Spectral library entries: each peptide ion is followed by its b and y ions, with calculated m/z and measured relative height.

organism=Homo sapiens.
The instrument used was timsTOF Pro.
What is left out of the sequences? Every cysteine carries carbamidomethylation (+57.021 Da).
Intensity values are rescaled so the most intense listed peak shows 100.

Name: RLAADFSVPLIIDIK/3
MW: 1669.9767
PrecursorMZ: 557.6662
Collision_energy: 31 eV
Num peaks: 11
260.197 62 y_2
375.224 31 y_3
412.267 34 b_4
488.308 42 y_4
527.294 100 b_5
601.392 15 y_5
674.362 28 b_6
714.476 20 y_6
761.394 49 b_7
811.529 43 y_7
860.462 47 b_8

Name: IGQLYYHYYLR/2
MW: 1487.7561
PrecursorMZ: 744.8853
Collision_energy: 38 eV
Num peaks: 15
288.203 53 y_2
299.171 57 b_3
412.255 78 b_4
451.266 40 y_3
575.319 27 b_5
614.330 34 y_4
738.382 42 b_6
751.389 68 y_5
875.441 36 b_7
914.452 100 y_6
1077.515 23 y_7
1190.599 12 y_8
1314.652 23 b_10
1318.658 20 y_9
1375.679 13 y_10

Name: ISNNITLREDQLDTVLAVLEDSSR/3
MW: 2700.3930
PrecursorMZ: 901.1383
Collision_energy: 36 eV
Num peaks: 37
403.206 49 y_7++
429.209 15 b_4
464.210 54 y_4
495.267 29 y_9++
542.293 51 b_5
578.801 35 b_10++
593.253 100 y_5
595.325 29 y_11++
643.341 6 b_6
652.838 33 y_12++
699.373 30 b_12++
706.337 30 y_6
709.380 16 y_13++
756.425 17 b_7
756.886 32 b_13++
805.405 63 y_7
807.410 32 b_14++
856.944 21 b_15++
876.442 61 y_8
895.444 23 y_16++
912.526 21 b_8
913.486 46 b_16++
949.005 35 b_17++
989.526 58 y_9
998.539 31 b_18++
1030.037 35 y_18++
1041.569 6 b_9
1055.081 31 b_19++
1080.561 40 y_19++
1088.595 6 y_10
1119.602 13 b_20++
1156.596 32 b_10
1189.642 7 y_11
1220.632 23 b_22++
1251.146 50 y_22++
1294.662 31 y_23++
1304.669 12 y_12

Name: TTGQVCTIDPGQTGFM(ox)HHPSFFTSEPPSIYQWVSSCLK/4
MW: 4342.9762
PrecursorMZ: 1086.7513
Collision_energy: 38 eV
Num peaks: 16
388.183 31 b_4
507.260 58 y_4
594.292 57 y_5
647.282 46 b_6
693.360 57 y_6
782.895 83 y_13++
879.439 49 y_7
941.456 43 y_16++
976.440 43 b_9
1007.498 42 y_8
1088.525 67 y_18++
1158.512 100 b_21++
1370.677 29 y_11
1390.608 49 b_25++
1391.144 60 y_23++
1587.718 36 b_29++

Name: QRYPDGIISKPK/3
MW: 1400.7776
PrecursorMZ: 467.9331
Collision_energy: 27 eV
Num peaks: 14
244.166 56 y_2
285.167 70 b_2
343.234 27 y_6++
372.261 20 y_3
448.230 100 b_3
459.293 60 y_4
572.377 90 y_5
660.310 13 b_5
685.461 29 y_6
717.331 82 b_6
742.482 23 y_7
830.416 47 b_7
857.509 9 y_8
1030.532 15 b_9

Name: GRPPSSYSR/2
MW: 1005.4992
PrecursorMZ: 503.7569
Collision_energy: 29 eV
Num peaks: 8
214.130 56 b_2
495.267 54 b_5
512.246 70 y_4
582.299 48 b_6
599.278 80 y_5
696.331 35 y_6
745.363 51 b_7
793.384 100 y_7

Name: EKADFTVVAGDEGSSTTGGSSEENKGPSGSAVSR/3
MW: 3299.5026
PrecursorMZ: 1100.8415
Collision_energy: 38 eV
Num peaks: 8
444.209 100 b_4
760.395 95 y_8
791.393 96 b_7
890.462 66 b_8
1142.002 92 y_24++
1170.513 59 y_25++
1206.031 75 y_26++
1255.566 29 y_27++